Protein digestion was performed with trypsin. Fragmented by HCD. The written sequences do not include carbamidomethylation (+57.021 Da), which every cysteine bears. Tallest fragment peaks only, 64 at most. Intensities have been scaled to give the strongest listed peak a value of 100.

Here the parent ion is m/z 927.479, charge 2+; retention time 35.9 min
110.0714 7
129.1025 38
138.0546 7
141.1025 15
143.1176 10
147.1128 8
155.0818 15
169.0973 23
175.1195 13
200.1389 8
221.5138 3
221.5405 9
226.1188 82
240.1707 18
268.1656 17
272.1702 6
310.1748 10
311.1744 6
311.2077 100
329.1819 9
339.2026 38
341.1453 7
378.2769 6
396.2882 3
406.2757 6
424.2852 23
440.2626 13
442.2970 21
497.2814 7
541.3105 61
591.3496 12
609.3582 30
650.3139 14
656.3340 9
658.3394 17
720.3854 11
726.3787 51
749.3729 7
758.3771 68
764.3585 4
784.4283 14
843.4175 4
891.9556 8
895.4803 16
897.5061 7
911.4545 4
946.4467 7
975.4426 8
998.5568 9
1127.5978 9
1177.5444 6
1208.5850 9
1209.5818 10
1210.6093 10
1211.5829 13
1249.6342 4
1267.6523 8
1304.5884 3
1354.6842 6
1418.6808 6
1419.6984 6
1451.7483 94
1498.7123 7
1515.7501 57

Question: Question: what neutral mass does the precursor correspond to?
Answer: Subtract 1.00728 from the m/z and multiply the result by 2: 1852.943 Da.

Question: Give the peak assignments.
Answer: y1 175.1195 | y2 272.1702 | y4 440.2626 | y5 541.3105 | y6 656.3340 | y7 784.4283 | y8 897.5061 | y9 998.5568 | y10 1127.5978 | y13 1418.6808 | y14 1515.7501 | y14(2+) 758.3771 | y16(2+) 843.4175 | y17(2+) 891.9556 | b2 169.0973 | b3 226.1188 | b4 339.2026 | y14-CH4SO 1451.7483 | y14-NH3 1498.7123 | y14-CH4SO(2+) 726.3787 | y14-H2O(2+) 749.3729 | b13-CH4SO 1249.6342 | a2 141.1025 | a4 311.2077 | parent-CH4SO(2+) 895.4803 | internal PG 155.0818 | internal PGI 268.1656

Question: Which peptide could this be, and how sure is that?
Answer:
- APGIPSGM[Oxidation]ETLKDTPAPR (0.99)

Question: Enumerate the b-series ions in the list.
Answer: b2, b3 and b4.

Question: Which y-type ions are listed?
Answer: y1, y2, y4, y5, y6, y7, y8, y9, y10, y13, y14, y16 and y17.